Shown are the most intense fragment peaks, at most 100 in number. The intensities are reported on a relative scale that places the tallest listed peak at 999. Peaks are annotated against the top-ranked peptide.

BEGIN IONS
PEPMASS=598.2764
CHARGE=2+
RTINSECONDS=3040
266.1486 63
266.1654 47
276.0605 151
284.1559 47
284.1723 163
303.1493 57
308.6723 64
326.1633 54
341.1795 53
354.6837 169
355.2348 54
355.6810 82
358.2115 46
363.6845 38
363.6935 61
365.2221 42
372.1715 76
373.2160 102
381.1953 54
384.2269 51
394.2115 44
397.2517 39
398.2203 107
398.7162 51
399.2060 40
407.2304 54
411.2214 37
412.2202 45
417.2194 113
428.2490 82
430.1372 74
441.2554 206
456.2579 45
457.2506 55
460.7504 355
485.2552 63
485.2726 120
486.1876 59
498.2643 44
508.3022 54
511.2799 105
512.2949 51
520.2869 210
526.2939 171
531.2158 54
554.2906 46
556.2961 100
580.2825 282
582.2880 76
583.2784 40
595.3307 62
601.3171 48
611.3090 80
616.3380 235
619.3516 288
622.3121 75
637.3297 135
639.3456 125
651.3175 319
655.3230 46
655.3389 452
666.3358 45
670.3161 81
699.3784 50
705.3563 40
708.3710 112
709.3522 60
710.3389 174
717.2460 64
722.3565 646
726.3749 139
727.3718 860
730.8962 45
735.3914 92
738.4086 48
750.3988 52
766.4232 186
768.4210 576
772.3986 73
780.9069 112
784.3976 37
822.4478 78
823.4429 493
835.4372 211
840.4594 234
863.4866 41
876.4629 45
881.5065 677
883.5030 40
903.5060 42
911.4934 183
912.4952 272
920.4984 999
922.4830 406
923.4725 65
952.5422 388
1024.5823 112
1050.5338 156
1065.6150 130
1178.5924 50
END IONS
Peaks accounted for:
373.2160  y3 +TPR
520.2869  y4 +F
619.3516  y5 +V
766.4232  y6 +F
823.4429  y7 +G
412.2202  y7^2
920.4984  y8 +P
460.7504  y8^2
276.0605  b2 +DC[Carbamidomethyl]
430.1372  b4 +PG
394.2115  int(FVF)
Interpretation: DC[Carbamidomethyl]PGFVFTPR
Confidence: confident
Mods: carbamidomethylation on C2
Molecular formula: C54H78N14O15S
Theoretical neutral mass: 1194.5492 Da
Precursor mass error: -9.1 ppm
Backbone bonds with an ion: 6 of 9
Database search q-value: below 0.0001
From protein: Guanylate cyclase soluble subunit alpha-1 (GUCY1A1, Q02108)
Protein positions: 628-637
Order not fixed by the main ion series: D1-C2, T8-R10
Apparently also in the isolation window: KLDAGNQLALIEELHK, charge 3, m/z 598.00; its peaks: y2 284.1723, y3 397.2517, b4 428.2490, b5 485.2726, y4 526.2939, y5 655.3389, b7 727.3718, y6 768.4210, y7 881.5065, b9 911.4934, y8 952.5422

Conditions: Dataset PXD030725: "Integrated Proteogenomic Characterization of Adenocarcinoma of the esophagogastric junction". Organism(s): Homo sapiens. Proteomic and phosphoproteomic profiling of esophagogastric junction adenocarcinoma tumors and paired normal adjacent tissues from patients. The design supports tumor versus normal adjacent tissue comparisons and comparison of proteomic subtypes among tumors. Peptides were generated by digestion with trypsin. The peptides were measured on autoflex.